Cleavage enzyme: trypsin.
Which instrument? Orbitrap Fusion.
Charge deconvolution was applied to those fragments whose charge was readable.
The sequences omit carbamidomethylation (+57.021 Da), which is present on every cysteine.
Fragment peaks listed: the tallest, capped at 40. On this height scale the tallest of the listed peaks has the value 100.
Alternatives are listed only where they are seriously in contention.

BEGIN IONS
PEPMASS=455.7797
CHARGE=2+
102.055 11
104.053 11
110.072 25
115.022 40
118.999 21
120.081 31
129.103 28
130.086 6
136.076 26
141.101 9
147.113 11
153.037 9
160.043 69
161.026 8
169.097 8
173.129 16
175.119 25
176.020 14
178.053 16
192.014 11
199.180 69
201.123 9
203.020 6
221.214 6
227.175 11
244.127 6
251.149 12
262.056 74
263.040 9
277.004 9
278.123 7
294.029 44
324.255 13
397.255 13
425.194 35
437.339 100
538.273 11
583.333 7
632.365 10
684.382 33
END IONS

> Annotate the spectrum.
199.180: a2
684.382: y5
129.103: y1-H2O
110.072: immonium H
397.255: y3
147.113: y1
227.175: b2
583.333: y4
130.086: y1-NH3

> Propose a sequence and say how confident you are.
LITWHIK
Certainty: 95%